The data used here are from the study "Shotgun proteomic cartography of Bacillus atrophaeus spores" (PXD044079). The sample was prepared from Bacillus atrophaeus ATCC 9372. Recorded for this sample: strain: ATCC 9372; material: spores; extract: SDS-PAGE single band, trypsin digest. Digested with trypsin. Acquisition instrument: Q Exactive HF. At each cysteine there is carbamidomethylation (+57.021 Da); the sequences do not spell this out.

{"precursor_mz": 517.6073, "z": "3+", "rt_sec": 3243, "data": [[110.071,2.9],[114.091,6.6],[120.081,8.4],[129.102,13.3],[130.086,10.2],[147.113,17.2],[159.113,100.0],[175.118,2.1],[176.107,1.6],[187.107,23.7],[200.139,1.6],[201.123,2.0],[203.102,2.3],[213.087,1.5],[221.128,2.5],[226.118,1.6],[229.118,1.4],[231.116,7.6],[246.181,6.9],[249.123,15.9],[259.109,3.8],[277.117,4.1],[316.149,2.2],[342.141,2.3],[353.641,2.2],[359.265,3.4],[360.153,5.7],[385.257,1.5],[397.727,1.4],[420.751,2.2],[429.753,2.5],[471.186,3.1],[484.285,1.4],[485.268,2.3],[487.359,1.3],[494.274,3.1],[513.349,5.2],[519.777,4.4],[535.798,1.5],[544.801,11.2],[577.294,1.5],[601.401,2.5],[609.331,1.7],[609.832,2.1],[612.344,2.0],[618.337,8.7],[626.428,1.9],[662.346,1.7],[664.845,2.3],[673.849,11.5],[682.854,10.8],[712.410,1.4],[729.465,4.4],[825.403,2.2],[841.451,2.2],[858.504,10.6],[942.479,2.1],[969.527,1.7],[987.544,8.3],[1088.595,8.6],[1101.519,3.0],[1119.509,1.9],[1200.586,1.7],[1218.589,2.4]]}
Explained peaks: 147.113 y1 | 246.181 y2 | 359.265 y3 | 487.359 y4 | 601.401 y5 | 729.465 y6 | 858.504 y7 | 429.753 y7²⁺ | 987.544 y8 | 494.274 y8²⁺ | 1088.595 y9 | 544.801 y9²⁺ | 618.337 y10²⁺ | 682.854 y11²⁺ | 187.107 b2 | 316.149 b3 | 129.102 y1-H2O | 130.086 y1-NH3 | 420.751 y7-H2O²⁺ | 969.527 y8-H2O | 485.268 y8-H2O²⁺ | 535.798 y9-H2O²⁺ | 609.331 y10-H2O²⁺ | 673.849 y11-H2O²⁺ | 159.113 a2 | 201.123 int VE-CO | 221.128 int FT-CO | 229.118 int VE | 249.123 int FT | 259.109 int EF-H2O | 277.117 int EF | 484.285 int QNKL | 120.081 imm F | 609.832 y10-H2O²⁺ 13C
Likeliest peptide: SVEFTEEQNKLVK, very strong, 99%
Theoretical neutral mass: 1549.7988 Da; Precursor error: +0.8 ppm; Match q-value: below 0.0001; Taxon: Bacillus atrophaeus; Precursor neutral mass: 1549.800 Da; Order not fixed by the main ion series: S1-V2